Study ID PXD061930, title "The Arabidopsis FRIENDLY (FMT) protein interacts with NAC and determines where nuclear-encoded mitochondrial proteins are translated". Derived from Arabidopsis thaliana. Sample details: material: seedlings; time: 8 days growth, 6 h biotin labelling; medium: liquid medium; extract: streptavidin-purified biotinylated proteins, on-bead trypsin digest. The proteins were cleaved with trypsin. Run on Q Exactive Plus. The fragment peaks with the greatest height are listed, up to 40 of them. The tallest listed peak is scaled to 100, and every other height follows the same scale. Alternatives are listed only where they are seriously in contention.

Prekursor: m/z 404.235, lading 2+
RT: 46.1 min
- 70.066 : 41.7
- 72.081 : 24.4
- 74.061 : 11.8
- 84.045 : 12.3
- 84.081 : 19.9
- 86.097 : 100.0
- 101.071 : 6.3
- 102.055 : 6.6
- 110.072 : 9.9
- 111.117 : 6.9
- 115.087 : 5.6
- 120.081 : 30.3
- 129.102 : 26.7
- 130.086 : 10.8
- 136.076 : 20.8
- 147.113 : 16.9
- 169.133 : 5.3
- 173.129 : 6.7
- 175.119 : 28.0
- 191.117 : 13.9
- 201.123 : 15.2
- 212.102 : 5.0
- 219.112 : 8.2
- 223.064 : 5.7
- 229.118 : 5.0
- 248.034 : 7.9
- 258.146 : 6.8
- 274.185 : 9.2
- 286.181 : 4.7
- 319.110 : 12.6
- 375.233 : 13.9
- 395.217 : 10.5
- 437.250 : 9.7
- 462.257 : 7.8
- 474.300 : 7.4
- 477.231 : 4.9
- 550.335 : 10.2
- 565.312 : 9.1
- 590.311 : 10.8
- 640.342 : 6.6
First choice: TIFDIAK
Assignment confidence: very likely, 90%
Mods: none
Elemental formula: C38H62N8O11
Share of listed intensity explained: 43%
Backbone bonds with an ion: 3 of 6
Observed mass: 806.455 Da
Stretches of unproven order: T1-D4
Assignments:
m/z 74.061: a1
m/z 84.081: Imm-K-NH3
m/z 86.097: Imm-L/I
m/z 120.081: Imm-F
m/z 129.102: y1-H2O
m/z 130.086: y1-NH3
m/z 147.113: y1
m/z 201.123: y2-NH3
m/z 477.231: b4
m/z 590.311: b5